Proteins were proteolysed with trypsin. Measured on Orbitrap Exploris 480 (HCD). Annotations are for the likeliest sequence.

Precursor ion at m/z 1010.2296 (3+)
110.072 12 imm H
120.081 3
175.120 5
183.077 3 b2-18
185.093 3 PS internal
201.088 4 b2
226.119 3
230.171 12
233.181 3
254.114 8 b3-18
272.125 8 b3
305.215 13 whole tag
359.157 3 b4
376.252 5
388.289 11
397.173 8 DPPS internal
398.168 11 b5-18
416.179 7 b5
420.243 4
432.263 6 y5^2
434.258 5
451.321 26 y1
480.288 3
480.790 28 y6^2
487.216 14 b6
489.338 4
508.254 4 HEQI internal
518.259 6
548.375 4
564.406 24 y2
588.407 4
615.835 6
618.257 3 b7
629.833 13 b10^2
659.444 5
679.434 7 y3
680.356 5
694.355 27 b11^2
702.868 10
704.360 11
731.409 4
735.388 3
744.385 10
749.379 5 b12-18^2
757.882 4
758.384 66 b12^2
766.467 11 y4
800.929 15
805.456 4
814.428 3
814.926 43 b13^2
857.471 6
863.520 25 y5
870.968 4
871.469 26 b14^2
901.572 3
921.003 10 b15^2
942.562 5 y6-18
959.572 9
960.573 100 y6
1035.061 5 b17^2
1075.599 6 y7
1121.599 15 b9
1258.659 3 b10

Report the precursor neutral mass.
The calculation (m/z − 1.00728) × 3 returns 3027.667 Da.

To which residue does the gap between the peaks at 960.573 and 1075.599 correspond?
The observed gap, 115.026, agrees with the residue mass of aspartate (D), 115.027.

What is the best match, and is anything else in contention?
[Acetyl]-ASASGAMAK[TMTpro]HEQILVLDPPSDLK[TMTpro] - 99%

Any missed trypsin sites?
1, on the C-terminal side of K9.

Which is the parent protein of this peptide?
Vesicle-associated membrane protein-associated protein A (Vapa, Q9WV55), residues 2 to 24.

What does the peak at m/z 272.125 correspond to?
m/z 272.125, ion b3, the first 3 residues (ASA), charge 1+.